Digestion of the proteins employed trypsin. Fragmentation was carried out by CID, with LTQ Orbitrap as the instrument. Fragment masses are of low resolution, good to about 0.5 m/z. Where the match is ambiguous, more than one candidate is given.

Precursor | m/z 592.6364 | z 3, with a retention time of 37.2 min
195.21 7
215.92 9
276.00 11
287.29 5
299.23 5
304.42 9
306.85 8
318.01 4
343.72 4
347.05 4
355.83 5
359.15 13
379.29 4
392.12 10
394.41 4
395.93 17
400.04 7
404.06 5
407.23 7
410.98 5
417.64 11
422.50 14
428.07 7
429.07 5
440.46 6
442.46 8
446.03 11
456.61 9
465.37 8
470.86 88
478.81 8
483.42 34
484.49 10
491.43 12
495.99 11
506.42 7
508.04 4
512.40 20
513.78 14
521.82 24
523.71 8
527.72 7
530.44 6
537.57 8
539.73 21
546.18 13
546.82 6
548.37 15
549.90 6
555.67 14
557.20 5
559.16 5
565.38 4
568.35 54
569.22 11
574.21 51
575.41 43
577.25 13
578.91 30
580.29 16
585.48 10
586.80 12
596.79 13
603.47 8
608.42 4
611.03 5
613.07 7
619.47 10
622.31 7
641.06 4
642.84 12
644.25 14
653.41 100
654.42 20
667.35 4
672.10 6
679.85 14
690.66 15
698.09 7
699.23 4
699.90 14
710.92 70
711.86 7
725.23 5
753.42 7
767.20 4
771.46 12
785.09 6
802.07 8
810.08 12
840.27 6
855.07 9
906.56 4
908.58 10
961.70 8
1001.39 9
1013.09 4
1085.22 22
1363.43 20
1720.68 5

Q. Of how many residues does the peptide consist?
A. Residue count: 17.

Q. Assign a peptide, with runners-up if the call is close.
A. [Gln->pyro-Glu]-QMLDLGGLGHSASLHTR
Posterior probability: 0.99

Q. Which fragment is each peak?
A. [(276.00, "y2"), (483.42, "y9^2+"), (539.73, "y10^2+"), (546.82, "b11^2+"), (555.67, "y16^3+"), (568.35, "y11^2+"), (586.80, "precursor-H2O^3+"), (596.79, "y12^2+"), (653.41, "y13^2+"), (667.35, "y6-NH3"), (710.92, "y14^2+"), (753.42, "y7-H2O"), (771.46, "y7"), (908.58, "y8"), (1363.43, "b14")]

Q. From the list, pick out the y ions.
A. y2, y7, y8, y9, y10, y11, y12, y13, y14 and y16.

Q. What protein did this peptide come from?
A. Aldehyde-alcohol dehydrogenase (C8U37_1337, A0A2T5I843), residues 372 to 388.